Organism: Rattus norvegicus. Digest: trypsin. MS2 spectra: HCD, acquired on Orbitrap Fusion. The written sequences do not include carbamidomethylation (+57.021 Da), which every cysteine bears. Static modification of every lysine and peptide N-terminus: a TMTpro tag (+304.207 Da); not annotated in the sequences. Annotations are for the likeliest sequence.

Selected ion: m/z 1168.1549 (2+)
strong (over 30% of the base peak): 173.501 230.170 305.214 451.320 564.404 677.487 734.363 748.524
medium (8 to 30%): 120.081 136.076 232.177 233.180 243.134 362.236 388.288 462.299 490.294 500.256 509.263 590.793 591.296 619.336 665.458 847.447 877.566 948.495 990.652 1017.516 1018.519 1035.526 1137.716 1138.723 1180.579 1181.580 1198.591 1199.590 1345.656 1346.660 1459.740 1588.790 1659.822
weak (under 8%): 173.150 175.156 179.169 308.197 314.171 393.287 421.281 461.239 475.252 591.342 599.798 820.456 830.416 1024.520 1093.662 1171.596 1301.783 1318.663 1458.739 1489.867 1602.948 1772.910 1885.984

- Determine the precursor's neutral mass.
  2334.295 Da. Working: subtract the proton mass 1.00728 from the m/z, then multiply by 2.

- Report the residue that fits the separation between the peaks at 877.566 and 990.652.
  A difference of 113.086 is observed; it matches leucine or isoleucine (L/I), residue mass 113.084.

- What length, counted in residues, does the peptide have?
  15 amino acid residues.

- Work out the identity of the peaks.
  451.320 → y1
564.404 → y2
677.487 → y3
748.524 → y4
877.566 → y5
990.652 → y6
1137.716 → y7
362.236 → b1
490.294 → b2
619.336 → b3
734.363 → b4
847.447 → b5
948.495 → b6
1035.526 → b7
1198.591 → b8
1345.656 → b9
1458.739 → b10
830.416 → b5-NH3
1017.516 → b7-H2O
1180.579 → b8-H2O
462.299 → a2
591.342 → a3
243.134 → internal LE
314.171 → internal LEA
461.239 → internal FLEA
120.081 → Imm-F
136.076 → Imm-Y
305.214 → whole tag
1018.519 → b7-H2O isotope
1138.723 → y7 isotope
1199.590 → b8 isotope
1346.660 → b9 isotope

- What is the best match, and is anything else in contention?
  GQEDLTSYFLEALLK (0.99)

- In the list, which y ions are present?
  y1, y2, y3, y4, y5, y6 and y7.